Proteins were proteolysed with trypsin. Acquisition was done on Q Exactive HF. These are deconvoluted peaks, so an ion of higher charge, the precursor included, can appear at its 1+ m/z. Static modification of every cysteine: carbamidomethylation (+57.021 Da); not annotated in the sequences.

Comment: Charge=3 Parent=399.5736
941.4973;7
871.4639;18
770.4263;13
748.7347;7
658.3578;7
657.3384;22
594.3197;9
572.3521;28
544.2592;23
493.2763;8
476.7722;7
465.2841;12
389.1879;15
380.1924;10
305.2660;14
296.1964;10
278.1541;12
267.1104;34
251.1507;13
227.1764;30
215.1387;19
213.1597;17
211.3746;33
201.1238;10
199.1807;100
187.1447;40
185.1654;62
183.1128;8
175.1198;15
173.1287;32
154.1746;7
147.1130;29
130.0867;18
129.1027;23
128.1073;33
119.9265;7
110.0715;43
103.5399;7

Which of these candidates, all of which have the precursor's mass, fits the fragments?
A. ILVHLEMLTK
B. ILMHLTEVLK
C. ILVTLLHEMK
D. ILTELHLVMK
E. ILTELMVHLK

C
Count the b and y ions that match: 3 for A, 2 for B, 7 for C, 3 for D and 2 for E.

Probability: 99%
Identified fragments: Imm-H (110.07), y1-H2O (129.10), y1-NH3 (130.09), y1 (147.11), int. VT-CO (173.13), int. VT-H2O (183.11), int. LV-CO (185.17), int. TL-CO (187.14), a2 (199.18), int. VT (201.12), int. LV (213.16), int. TL (215.14), b2 (227.18), int. LH (251.15), int. HE (267.11), y2 (278.15), int. LHE (380.19), y3-H2O (389.19), int. TLLH (465.28), y8-H2O++ (476.77), int. LLHE (493.28), y4 (544.26), y5 (657.34), y6 (770.43), y7 (871.46)